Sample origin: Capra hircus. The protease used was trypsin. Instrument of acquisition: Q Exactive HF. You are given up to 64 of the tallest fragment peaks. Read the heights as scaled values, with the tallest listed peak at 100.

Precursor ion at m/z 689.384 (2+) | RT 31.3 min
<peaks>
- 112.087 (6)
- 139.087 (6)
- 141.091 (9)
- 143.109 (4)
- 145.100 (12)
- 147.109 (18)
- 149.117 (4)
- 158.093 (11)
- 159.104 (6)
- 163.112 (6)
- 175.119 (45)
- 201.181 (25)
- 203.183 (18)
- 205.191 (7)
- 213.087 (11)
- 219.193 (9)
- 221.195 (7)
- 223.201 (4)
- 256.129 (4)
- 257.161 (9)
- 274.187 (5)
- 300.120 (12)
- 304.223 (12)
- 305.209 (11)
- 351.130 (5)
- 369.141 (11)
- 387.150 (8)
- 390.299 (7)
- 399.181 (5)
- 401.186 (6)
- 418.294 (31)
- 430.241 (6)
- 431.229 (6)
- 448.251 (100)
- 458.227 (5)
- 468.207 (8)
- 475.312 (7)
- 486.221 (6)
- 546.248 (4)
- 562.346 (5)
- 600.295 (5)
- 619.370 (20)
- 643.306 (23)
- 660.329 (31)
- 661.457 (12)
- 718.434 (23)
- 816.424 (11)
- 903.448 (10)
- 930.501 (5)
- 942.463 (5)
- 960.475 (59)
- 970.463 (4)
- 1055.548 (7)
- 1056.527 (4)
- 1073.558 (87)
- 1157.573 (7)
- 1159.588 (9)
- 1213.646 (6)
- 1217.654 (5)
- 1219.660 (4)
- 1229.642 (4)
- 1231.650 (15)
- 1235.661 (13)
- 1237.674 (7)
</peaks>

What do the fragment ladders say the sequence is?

The uncharged mass of the precursor at m/z 689.384 (2+) is 1376.753 Da.

y ions, from the C-terminus, starting at water plus a proton (19.018):
y1 175.119: +156.101 = R
y2 274.187: +99.068 = V
y4 448.251: +174.064 = tentatively S + S
y6 660.329: +212.078 = a gap that could be D + P
y ion 816.424: +156.095 = a gap that could be R, or G + V
y ion 903.448: +87.024 = S
y ion 960.475: +57.027 = G
Step from the final y ion to the whole peptide (MH+): 417.29 = L/I with the terminal +304.21

b series, N-terminal residue first, counted from a proton (1.007):
b1 418.294: +417.287 = L/I with the terminal +304.21
b2 475.312: +57.018 = G
b3 562.346: +87.034 = S
b4 619.370: +57.024 = G
b5 718.434: +99.064 = V

Result: [iTRAQ8plex]-LGSGV(212.078 Da)(174.064 Da)VR, incomplete where a mass is shown. Any L could be I.

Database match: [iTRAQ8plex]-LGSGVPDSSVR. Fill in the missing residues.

Gap 212.078 -> PD (212.080)
Gap 174.064 -> SS (174.064)
The whole peptide comes to 1376.757 Da, against 1376.753 measured.

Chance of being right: 0.99
Peak assignments: 112.09 (Imm-R-NH3); 158.09 (y1-NH3); 175.12 (y1); 213.09 (int(PD)); 257.16 (y2-NH3); 274.19 (y2); 300.12 (int(PDS)); 305.21 (whole tag); 387.15 (int(PDSS)); 390.30 (a1); 418.29 (b1); 430.24 (y4-H2O); 431.23 (y4-NH3); 448.25 (y4); 475.31 (b2); 486.22 (int(PDSSV)); 546.25 (y5-NH3); 562.35 (b3); 619.37 (b4); 643.31 (y6-NH3); 660.33 (y6); 718.43 (b5); 816.42 (y8); 903.45 (y9); 942.46 (y10-H2O); 960.48 (y10)